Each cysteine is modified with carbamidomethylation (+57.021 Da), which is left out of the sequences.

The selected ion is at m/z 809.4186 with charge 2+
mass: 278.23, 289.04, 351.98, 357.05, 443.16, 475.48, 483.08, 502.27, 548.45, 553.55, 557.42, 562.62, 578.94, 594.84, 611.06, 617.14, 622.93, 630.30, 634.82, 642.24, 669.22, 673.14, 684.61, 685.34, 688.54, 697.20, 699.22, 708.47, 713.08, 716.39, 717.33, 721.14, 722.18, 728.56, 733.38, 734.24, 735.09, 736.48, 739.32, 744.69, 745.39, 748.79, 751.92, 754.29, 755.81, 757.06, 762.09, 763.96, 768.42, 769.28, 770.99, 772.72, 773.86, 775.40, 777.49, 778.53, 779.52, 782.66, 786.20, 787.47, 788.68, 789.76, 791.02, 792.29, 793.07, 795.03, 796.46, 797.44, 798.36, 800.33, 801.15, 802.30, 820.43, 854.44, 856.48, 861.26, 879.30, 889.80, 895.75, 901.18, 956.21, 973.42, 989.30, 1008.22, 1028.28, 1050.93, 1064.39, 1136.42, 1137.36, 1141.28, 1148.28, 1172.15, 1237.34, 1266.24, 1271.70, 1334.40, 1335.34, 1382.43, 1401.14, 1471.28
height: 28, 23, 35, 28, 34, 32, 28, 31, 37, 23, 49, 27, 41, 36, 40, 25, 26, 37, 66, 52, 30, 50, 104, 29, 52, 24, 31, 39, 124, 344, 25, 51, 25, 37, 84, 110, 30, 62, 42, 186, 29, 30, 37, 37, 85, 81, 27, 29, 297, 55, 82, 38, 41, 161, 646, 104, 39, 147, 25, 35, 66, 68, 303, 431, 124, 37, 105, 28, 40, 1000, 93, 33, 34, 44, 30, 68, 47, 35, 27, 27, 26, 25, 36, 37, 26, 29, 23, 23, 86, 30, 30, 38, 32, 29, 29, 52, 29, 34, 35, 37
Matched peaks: 733.38 y7, 861.26 y8, 989.30 y9, 1136.42 y10, 716.39 y13 2+, 744.69 y14 2+, 757.06 b7, 611.06 b6-H2O, 1382.43 b13-H2O, 800.33 precursor-H2O 2+
Ranked matches:
- EGPPTFQKPAM[Oxidation]TVAK: 99%
Precursor error: -0.4 ppm
Backbone bonds with an ion: 6 of 14

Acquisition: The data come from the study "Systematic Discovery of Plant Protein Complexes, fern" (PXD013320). The sample is from Ceratopteris richardii. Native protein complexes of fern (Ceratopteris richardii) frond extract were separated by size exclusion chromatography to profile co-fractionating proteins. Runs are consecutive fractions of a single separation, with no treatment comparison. Sample details: run type: fraction series; material: frond extract; extract: native extract, size exclusion chromatography. The peptides result from digestion with trypsin. Instrument | Orbitrap Fusion. Fragment tolerance: 0.5 m/z.